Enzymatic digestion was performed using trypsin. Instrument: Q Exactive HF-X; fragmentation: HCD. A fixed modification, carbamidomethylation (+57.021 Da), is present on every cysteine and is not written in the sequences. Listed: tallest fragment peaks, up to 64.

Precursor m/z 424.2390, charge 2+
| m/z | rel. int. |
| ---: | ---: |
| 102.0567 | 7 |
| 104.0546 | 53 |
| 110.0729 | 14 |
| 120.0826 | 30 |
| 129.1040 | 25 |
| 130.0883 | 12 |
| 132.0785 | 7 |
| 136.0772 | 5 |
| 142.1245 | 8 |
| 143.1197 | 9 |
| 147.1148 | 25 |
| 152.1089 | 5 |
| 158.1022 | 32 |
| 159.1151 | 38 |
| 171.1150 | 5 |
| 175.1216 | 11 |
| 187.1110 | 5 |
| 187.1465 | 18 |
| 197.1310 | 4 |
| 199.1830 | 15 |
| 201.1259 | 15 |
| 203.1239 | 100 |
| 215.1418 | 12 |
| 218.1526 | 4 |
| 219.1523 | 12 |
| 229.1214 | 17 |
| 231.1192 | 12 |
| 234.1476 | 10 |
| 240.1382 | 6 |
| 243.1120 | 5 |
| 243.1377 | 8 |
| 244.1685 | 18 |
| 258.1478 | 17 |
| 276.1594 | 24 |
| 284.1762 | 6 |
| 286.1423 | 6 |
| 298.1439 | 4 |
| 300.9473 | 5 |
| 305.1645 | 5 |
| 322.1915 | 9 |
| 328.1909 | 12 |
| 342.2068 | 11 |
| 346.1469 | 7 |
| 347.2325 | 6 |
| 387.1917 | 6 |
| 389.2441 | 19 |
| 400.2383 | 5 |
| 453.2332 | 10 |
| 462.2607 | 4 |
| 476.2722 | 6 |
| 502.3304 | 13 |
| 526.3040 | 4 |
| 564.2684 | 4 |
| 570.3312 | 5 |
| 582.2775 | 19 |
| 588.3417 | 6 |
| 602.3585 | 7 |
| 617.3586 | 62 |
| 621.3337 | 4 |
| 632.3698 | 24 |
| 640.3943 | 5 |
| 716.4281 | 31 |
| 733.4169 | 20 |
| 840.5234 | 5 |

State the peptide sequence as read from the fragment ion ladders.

The neutral mass of the precursor (m/z 424.2390, 2+) is 846.463 Da.

Reading the y ions from the C-terminus, with water plus a proton (19.018) as the start:
y1 147.1148: +128.0970 = K
y2 276.1594: +129.0446 = E
y3 389.2441: +113.0847 = L/I
y4 502.3304: +113.0863 = L/I
y5 617.3586: +115.0282 = D
y6 716.4281: +99.0695 = V
Step from the final y ion to the whole peptide (MH+): 131.04 = M

In the b series, reading runs from the N-terminus and begins at a proton (1.007):
b2 231.1192: +230.1119 = a gap, perhaps M + V
b3 346.1469: +115.0277 = D

Peptide matched to the spectrum: MVDIIEK, computed mass 846.452 Da. The masses do not tell L from I, so that choice is not read from the ladders.

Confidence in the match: 0.99
Peak assignments:
* 102.0567 = Imm-E
* 104.0546 = Imm-M
* 129.1040 = y1-H2O
* 130.0883 = y1-NH3
* 147.1148 = y1
* 201.1259 = int DI-CO
* 203.1239 = a2
* 215.1418 = int IE-CO
* 229.1214 = int DI
* 231.1192 = b2
* 243.1377 = int IE
* 258.1478 = y2-H2O
* 276.1594 = y2
* 328.1909 = int VDI
* 342.2068 = int DII
* 346.1469 = b3
* 389.2441 = y3
* 502.3304 = y4
* 617.3586 = y5
* 716.4281 = y6